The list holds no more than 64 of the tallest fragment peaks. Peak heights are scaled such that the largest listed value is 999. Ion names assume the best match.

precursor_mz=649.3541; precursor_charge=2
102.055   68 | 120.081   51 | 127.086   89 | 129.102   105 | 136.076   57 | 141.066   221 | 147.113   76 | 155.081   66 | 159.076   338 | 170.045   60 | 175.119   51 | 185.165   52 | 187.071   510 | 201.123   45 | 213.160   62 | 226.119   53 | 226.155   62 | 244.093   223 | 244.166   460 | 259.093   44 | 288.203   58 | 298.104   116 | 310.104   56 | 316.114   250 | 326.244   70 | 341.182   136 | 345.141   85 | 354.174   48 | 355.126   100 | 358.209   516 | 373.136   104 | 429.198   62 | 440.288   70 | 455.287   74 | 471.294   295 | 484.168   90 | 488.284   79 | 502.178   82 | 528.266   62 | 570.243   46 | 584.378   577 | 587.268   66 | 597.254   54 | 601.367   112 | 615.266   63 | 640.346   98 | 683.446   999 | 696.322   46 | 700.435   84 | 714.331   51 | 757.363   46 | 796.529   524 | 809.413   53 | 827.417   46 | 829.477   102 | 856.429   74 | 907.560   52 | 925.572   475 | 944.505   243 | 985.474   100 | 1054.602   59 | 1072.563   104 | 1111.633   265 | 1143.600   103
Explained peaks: y1 at 147.11, y2 at 244.17, y3 at 358.21, y4 at 471.29, y5 at 584.38, y6 at 683.45, y7 at 796.53, y8 at 925.57, y10 at 1111.63, b2 at 187.07, b3 at 244.09, b4 at 373.14, b5 at 502.18, b6 at 615.27, b7 at 714.33, b8 at 827.42, y1-18 at 129.10, y2-18 at 226.16, y3-17 at 341.18, y8-18 at 907.56, b4-18 at 355.13, b5-18 at 484.17, b6-18 at 597.25, b7-18 at 696.32, b8-18 at 809.41, a2 at 159.08, a4 at 345.14, a6 at 587.27, precursor-18^2+ at 640.35, internal IV-28 at 185.17, internal IV at 213.16, internal EE at 259.09, internal EGE-18 at 298.10, internal EGE at 316.11, internal IVL at 326.24, internal GEEI at 429.20, internal VLIN at 440.29, internal EIVL at 455.29, imm E at 102.06
Peptide call: GEGEEIVLINPK - almost certain
Elemental formula: C57H96N14O20; Theoretical neutral mass: 1296.6925 Da; Precursor error: +0.9 ppm; Share of listed intensity explained: 78%; Cleavages seen: 10 of 11; Species: Pisum sativum; Order not fixed by the main ion series: G1-E2
Further peaks fit a co-eluting peptide: GPAQDEVIAELR (2+, m/z 649.34): b2 at 155.08, y1 at 175.12, b3 at 226.12, y2 at 288.20, y4 at 488.28, y5 at 601.37, y6 at 700.44, y7 at 829.48, y8 at 944.51, y9 at 1072.56, y10 at 1143.60

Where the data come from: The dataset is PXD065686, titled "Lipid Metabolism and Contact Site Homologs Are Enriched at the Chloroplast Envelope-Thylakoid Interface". Origin (species): Lathyrus oleraceus. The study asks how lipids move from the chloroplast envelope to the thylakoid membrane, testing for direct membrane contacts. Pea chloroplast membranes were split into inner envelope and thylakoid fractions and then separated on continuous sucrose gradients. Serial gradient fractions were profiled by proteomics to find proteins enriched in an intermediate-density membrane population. Sample conditions: material: chloroplast membrane fraction; extract: sucrose gradient membrane fraction, in-gel tryptic digest. The proteins were cleaved with trypsin. The instrument was Orbitrap Eclipse.